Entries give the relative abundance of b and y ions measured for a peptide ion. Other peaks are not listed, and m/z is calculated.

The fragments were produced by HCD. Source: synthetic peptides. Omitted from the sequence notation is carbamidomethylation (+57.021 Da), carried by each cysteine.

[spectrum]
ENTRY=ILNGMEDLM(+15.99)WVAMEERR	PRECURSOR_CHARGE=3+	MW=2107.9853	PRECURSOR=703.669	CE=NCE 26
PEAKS
166.114 (4.0%) (y2^2+)
175.119 (16.1%) (y1)
227.175 (100.0%) (b2)
341.218 (6.0%) (b3)
529.280 (3.9%) (b5)
668.829 (5.9%) (y10^2+)
726.342 (6.1%) (y11^2+)
790.863 (22.9%) (y12^2+)
856.384 (13.6%) (y13^2+)
884.894 (38.5%) (y14^2+)
941.916 (91.0%) (y15^2+)
998.458 (18.3%) (y16^2+)

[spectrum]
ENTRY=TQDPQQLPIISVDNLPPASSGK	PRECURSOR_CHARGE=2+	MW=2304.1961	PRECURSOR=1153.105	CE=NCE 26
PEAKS
230.114 (1.3%) (b2)
291.166 (4.1%) (y3)
345.140 (4.4%) (b3)
378.198 (4.9%) (y4)
546.288 (6.7%) (y6)
570.252 (4.7%) (b5)
643.341 (86.0%) (y7)
698.310 (15.1%) (b6)
756.425 (4.8%) (y8)
811.394 (66.4%) (b7)
870.468 (6.6%) (y9)
981.039 (32.7%) (y19^2+)
985.495 (8.9%) (y10)
1021.531 (6.0%) (b9)
1038.552 (5.9%) (y20^2+)
1084.563 (5.9%) (y11)
1134.615 (10.6%) (b10)
1171.595 (28.8%) (y12)
1221.647 (1.2%) (b11)
1284.679 (11.5%) (y13)
1397.763 (1.8%) (y14)
1494.816 (100.0%) (y15)
1607.900 (14.6%) (y16)
1662.870 (11.6%) (b15)
1735.959 (3.9%) (y17)
1961.070 (1.4%) (y19)

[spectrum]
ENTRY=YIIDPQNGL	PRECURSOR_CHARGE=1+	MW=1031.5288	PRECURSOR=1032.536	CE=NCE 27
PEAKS
277.155 (5.7%) (b2)
431.225 (2.2%) (y4)
505.266 (5.8%) (b4)
528.278 (100.0%) (y5)
602.318 (2.6%) (b5)
643.305 (31.8%) (y6)
730.377 (8.5%) (b6)
756.389 (10.7%) (y7)
844.420 (8.8%) (b7)
901.441 (9.2%) (b8)

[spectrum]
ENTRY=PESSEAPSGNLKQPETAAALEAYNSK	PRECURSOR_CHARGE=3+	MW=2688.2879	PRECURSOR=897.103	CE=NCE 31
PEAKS
147.113 (7.3%) (y1)
227.103 (88.9%) (b2)
234.145 (16.5%) (y2)
314.135 (43.1%) (b3)
348.188 (26.4%) (y3)
401.167 (13.1%) (b4)
511.251 (21.7%) (y4)
530.209 (29.8%) (b5)
582.288 (32.8%) (y5)
601.246 (53.4%) (b6)
663.320 (21.8%) (b13^2+)
682.838 (15.8%) (y13^2+)
711.331 (28.5%) (y6)
785.331 (4.4%) (b8)
810.915 (5.5%) (y15^2+)
824.415 (23.6%) (y7)
895.452 (28.8%) (y8)
897.929 (42.4%) (b18^2+)
933.447 (7.4%) (b19^2+)
956.396 (9.0%) (b10)
966.489 (30.6%) (y9)
996.505 (5.5%) (y19^2+)
1037.526 (26.1%) (y10)
1045.032 (53.4%) (y20^2+)
1069.480 (16.9%) (b11)
1080.550 (17.7%) (y21^2+)
1138.574 (21.3%) (y11)
1145.072 (4.4%) (y22^2+)
1188.588 (6.4%) (y23^2+)
1197.575 (13.9%) (b12)
1228.582 (5.7%) (b24^2+)
1232.104 (22.4%) (y24^2+)
1267.616 (5.9%) (y12)
1296.625 (7.9%) (y25^2+)
1325.633 (12.5%) (b13)
1364.669 (100.0%) (y13)
1492.728 (12.6%) (y14)
1620.823 (6.1%) (y15)

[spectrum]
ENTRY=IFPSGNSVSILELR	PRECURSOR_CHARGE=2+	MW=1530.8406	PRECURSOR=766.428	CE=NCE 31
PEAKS
175.119 (2.7%) (y1)
261.160 (7.7%) (b2)
288.203 (8.7%) (y2)
417.246 (3.5%) (y3)
530.330 (6.7%) (y4)
587.825 (0.4%) (y11^2+)
636.351 (100.0%) (y12^2+)
643.414 (4.2%) (y5)
709.886 (14.5%) (y13^2+)
730.446 (22.5%) (y6)
829.514 (9.6%) (y7)
916.546 (8.9%) (y8)
1030.589 (3.6%) (y9)
1087.611 (15.2%) (y10)
1174.643 (16.9%) (y11)
1271.695 (32.6%) (y12)

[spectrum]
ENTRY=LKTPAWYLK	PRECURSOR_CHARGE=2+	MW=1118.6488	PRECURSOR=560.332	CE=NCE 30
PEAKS
147.113 (14.4%) (y1)
242.186 (65.1%) (b2)
260.197 (6.7%) (y2)
343.234 (27.8%) (b3)
389.218 (6.9%) (y6^2+)
423.260 (10.6%) (y3)
430.737 (4.2%) (b7^2+)
439.742 (3.3%) (y7^2+)
503.790 (11.0%) (y8^2+)
609.340 (14.1%) (y4)
680.377 (7.4%) (y5)
777.429 (93.2%) (y6)
860.466 (21.3%) (b7)
878.477 (100.0%) (y7)
973.551 (0.6%) (b8)
1006.572 (4.7%) (y8)

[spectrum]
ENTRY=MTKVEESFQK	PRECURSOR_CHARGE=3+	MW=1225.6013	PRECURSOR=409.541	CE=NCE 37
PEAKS
147.113 (100.0%) (y1)
181.099 (5.2%) (b3^2+)
233.095 (5.4%) (b2)
255.140 (4.4%) (y4^2+)
275.171 (49.5%) (y2)
361.190 (13.2%) (b3)
422.240 (54.1%) (y3)
460.259 (11.3%) (b4)
497.764 (6.6%) (y8^2+)
509.272 (63.7%) (y4)
589.301 (7.9%) (b5)
638.314 (35.7%) (y5)
767.357 (54.4%) (y6)
866.425 (71.9%) (y7)

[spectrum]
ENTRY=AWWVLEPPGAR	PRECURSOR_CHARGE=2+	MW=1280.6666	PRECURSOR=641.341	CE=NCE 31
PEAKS
175.119 (2.6%) (y1)
246.156 (0.2%) (y2)
249.145 (1.6%) (y5^2+)
258.124 (37.0%) (b2)
303.178 (0.6%) (y3)
400.230 (2.7%) (y4)
444.203 (27.5%) (b3)
497.283 (100.0%) (y5)
512.782 (0.5%) (y9^2+)
543.271 (7.2%) (b4)
626.326 (25.7%) (y6)
656.355 (3.1%) (b5)
739.410 (59.3%) (y7)
785.398 (1.1%) (b6)
838.478 (34.7%) (y8)
1024.557 (25.0%) (y9)